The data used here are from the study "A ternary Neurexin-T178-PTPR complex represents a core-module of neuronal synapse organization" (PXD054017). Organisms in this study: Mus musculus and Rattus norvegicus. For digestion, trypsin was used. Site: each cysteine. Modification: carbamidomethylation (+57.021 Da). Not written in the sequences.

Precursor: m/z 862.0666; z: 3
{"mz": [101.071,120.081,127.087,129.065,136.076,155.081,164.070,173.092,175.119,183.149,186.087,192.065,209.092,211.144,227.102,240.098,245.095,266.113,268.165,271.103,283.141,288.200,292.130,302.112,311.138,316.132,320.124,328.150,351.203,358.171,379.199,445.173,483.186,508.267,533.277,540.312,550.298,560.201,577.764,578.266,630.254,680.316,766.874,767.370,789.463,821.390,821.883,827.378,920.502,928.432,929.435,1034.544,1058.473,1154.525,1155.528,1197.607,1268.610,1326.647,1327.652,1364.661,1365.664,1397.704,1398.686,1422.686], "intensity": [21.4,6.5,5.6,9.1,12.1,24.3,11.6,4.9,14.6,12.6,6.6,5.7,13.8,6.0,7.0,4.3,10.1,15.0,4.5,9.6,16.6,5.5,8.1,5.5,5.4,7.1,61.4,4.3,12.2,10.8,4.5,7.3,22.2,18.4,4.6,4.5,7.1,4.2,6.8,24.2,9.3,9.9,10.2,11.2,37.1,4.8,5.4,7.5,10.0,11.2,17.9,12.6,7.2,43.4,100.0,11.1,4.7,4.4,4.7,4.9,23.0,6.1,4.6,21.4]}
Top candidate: (+27.99)-YQYFVVDPM(+15.99)AEYNMPQYILR
Confidence in the match: moderate, 80%
Neutral mass: 2583.178 Da
Peak identities: 175.12 is y1 +R | 288.20 is y2 +L | 789.46 is y6 | 920.50 is y7 +M | 1034.54 is y8 +N | 1197.61 is y9 +Y | 1326.65 is y10 +E | 821.39 is y13^2+ +PM(+15.99)A | 928.43 is y15^2+ +VD | 192.07 is b1 +(+27.99)-Y | 320.12 is b2 +Q | 483.19 is b3 +Y | 630.25 is b4 +F | 302.11 is b2-18 | 164.07 is a1 | 292.13 is a2 | 316.13 is int. PM(+15.99)A | 445.17 is int. PM(+15.99)AE | 101.07 is imm(Q) | 120.08 is imm(F) | 136.08 is imm(Y) | 1327.65 is y10 isotope